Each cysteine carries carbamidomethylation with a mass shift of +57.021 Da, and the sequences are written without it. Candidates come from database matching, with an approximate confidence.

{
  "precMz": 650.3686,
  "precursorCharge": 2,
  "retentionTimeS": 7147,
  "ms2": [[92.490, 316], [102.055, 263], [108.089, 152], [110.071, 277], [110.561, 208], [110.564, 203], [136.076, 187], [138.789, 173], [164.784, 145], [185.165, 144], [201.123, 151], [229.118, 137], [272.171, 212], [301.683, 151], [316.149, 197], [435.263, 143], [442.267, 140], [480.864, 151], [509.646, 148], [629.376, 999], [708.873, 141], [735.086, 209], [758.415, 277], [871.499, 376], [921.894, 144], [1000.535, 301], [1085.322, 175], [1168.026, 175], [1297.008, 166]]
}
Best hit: LSVEIEPLFPR, 0.99
PTMs: none
Error: -0.6 ppm
Explained intensity: 43%
Bond coverage: 6 of 10
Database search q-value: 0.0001
Protein match: Mitochondrial amidoxime reducing component 1 (marc1, A0A671WUN7)
Protein's organism: Sparus aurata
Neutral mass: 1298.723 Da
Stretches of unproven order: L1-S2, P7-F9, P10-R11
Fragment matches: 102.055 Imm-E, 201.123 b2+, 272.171 y2+, 316.149 int SVE, 629.376 y5+, 758.415 y6+, 871.499 y7+, 1000.535 y8+

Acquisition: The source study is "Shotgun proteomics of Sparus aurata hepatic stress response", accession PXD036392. Material from Sparus aurata was analysed. Sample conditions: material: liver; trial: overcrowding; time: 54 days. The protein sample was treated with trypsin for digestion. The peptides were measured on Q Exactive.